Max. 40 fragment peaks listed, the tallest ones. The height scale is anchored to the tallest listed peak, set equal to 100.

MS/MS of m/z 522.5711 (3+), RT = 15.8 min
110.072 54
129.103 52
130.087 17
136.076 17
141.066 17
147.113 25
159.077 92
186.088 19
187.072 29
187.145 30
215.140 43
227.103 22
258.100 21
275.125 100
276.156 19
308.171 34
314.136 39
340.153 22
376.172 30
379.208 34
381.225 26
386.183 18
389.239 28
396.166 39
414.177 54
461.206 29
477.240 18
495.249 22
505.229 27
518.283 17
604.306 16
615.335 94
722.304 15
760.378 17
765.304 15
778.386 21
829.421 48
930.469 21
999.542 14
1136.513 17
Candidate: DADKYENDPELEK
Reliability: secure, 99%
Modified residues: none
Elemental formula: C66H100N16O28
Precursor error: +1.4 ppm
Matched intensity: 36%
Cleavages seen: 8 of 12
Protein's organism: Homo sapiens
Observed mass: 1564.691 Da
Order not shown by the fragments: D1-A2, D3-K4, Y5-E6, N7-D8
Annotation: 129.10 y1-H2O | 130.09 y1-NH3 | 136.08 immonium Y | 147.11 y1 | 159.08 a2 | 187.07 b2 | 276.16 y2 | 308.17 y5²⁺ | 389.24 y3 | 518.28 y4 | 615.34 y5 | 722.30 b6 | 1136.51 y9

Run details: Species: Homo sapiens. Sample details: run type: fraction series; strain: Hep3B; material: cells; health: hepatocellular carcinoma; method: Q Exactive, data-dependent LC-MS/MS; fraction: fraction 2. Precursors were fragmented using HCD.